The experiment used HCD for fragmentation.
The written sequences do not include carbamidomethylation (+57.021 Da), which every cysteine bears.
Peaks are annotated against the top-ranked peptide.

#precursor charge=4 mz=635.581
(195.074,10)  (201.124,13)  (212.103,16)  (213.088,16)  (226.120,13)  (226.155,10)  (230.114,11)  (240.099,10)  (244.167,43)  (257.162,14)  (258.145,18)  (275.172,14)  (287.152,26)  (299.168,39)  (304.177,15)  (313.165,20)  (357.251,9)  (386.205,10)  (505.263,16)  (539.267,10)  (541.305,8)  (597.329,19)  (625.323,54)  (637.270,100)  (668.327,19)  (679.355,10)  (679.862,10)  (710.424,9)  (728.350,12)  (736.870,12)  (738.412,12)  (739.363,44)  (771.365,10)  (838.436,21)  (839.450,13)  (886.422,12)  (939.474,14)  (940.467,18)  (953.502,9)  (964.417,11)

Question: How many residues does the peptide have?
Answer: Number of residues: 21.

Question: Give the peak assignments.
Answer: {"y2": 275.172, "y4": 505.263, "y5": 668.327, "y6": 739.363, "y7": 838.436, "y8": 939.474, "b2": 304.177, "b5": 625.323, "b5^2": 313.165, "b6": 738.412, "b7": 839.450, "b8": 953.502, "b9^2": 541.305, "b11^2": 679.355, "b12^2": 736.870, "y2-H2O": 257.162, "y2-NH3": 258.145, "y3-H2O": 386.205, "b2-NH3": 287.152, "b12-NH3^2": 728.350, "a5": 597.329, "internal TV": 201.124, "b11^2+i": 679.862}

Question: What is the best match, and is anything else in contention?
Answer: FRPSHLTNKFEDKTVAYTEQK 0.99

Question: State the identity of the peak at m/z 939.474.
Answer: m/z 939.474 represents y8, namely the last 8 residues (TVAYTEQK), charge 1+.

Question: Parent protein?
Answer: Protein disulfide-isomerase A3 (PDIA3, P30101), residues 206 to 226.

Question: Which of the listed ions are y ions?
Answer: y2, y4, y5, y6, y7 and y8.